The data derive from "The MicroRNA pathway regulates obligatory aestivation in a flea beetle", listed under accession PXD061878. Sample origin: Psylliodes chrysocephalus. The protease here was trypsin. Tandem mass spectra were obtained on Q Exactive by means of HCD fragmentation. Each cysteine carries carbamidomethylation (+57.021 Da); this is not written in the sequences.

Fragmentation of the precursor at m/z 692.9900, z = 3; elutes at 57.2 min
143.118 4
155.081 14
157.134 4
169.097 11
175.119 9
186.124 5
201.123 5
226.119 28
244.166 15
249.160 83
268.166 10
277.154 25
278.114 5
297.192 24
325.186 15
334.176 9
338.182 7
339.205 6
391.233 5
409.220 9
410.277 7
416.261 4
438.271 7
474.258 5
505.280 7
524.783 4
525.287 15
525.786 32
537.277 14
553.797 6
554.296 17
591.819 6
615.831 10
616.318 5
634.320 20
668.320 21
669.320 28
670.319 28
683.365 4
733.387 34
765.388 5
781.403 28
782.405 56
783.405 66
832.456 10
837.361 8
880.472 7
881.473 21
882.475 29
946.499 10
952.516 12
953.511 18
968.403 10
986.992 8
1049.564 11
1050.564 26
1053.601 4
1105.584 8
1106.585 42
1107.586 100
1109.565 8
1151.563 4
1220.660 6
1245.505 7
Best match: SKEFSEEMYNVVENFPK [90%]
Modifications: none | Elemental formula: C93H137N21O31S | Theoretical neutral mass: 2075.9510 Da | Share of listed intensity explained: 12% | Observed mass: 2075.948 Da
What each peak is: 244.166 y2, 391.233 y3, 505.280 y4, 634.320 y5, 733.387 y6, 832.456 y7, 837.361 b7, 946.499 y8, 968.403 b8, 1109.565 y9, 1245.505 b10